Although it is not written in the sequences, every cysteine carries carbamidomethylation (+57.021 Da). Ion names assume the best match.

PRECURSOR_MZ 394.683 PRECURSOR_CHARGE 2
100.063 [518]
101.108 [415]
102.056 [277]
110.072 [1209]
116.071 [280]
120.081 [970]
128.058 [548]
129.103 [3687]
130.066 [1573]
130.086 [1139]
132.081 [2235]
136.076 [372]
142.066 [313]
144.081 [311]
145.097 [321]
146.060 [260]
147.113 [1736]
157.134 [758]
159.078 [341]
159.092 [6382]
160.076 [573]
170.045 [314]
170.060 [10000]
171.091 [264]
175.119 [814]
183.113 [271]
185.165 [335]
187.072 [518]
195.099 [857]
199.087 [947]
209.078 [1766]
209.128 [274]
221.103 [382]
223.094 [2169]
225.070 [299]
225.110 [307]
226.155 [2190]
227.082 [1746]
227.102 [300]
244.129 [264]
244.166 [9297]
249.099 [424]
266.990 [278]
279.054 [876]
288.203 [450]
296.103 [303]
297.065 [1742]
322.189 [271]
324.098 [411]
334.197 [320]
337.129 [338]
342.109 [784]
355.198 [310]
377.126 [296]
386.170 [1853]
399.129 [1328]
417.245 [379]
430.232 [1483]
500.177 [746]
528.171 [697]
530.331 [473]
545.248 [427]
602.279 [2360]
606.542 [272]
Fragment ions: 101.108 immonium K | 102.056 immonium E | 129.103 y1-H2O | 130.086 y1-NH3 | 147.113 y1 | 159.092 immonium W | 226.155 y2-H2O | 244.166 y2 | 355.198 y3-H2O | 386.170 precursor-NH3^2 | 430.232 y4 | 602.279 y6
First choice: WGDGEPK
ID confidence: 0.99
Modified residues: none
Theoretical neutral mass: 787.3501 Da
Intensity explained: 42%
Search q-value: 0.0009
Order not shown by the fragments: G2-D3, G4-E5

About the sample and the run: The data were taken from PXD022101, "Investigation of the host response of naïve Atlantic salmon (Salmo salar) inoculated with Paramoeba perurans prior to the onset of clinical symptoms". Sample organism: Salmo salar. Sample details: material: blood serum. Proteins were subjected to digestion with trypsin. How were the spectra acquired? On Q Exactive, using HCD.